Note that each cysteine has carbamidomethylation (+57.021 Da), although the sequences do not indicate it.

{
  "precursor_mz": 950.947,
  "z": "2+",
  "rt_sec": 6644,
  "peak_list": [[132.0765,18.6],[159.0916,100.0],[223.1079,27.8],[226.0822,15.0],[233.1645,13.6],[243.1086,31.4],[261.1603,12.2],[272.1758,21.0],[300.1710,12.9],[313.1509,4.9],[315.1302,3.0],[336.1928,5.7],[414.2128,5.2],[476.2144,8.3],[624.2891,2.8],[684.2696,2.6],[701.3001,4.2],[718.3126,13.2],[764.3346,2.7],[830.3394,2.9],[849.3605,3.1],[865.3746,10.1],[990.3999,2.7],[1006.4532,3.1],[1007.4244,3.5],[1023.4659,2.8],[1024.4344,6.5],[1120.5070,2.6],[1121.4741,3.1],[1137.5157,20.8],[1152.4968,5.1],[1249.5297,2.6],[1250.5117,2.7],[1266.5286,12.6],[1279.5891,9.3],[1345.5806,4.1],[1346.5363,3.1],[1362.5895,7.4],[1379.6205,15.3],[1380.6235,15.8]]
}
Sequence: NQPTNYFSAENLWIFG, very strong, 99%
Intensity explained: 79%
Backbone bonds with an ion: 9 of 15
Protein match: NADP-dependent oxidoreductase domain-containing protein (SMACR_04649, A0A8S8ZGR5)
Position in protein: 418-433
Taxon: Sordaria macrospora
Precursor neutral mass: 1899.879 Da
Termini: one end was not made by the enzyme
Residues the ladder does not order: N1-Q2, P3-Y6, S8-A9, F15-G16
Peak identities:
  223.1079 y2
  336.1928 y3
  243.1086 b2
  718.3126 b6
  865.3746 b7
  1023.4659 b9
  1152.4968 b10
  1266.5286 b11
  1379.6205 b12
  226.0822 b2-NH3
  701.3001 b6-NH3
  1249.5297 b11-NH3
  1362.5895 b12-NH3
  233.1645 int IF-CO
  261.1603 int IF
  272.1758 int LW-CO
  300.1710 int LW
  313.1509 int PTN
  315.1302 int AEN
  414.2128 int NLW
  476.2144 int PTNY
  159.0916 W immonium
  1380.6235 b12 iso1

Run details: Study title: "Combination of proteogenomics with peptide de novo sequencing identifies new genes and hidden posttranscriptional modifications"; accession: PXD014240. Sample species: Sordaria macrospora. Conditions of this sample: strain: R19027 (wild type); genotype: wild type; genome: PRJNA391581; material: mycelium; time: 7 days; medium: BMM liquid medium; method: trypsin digestion, pH 8. Enzyme: trypsin.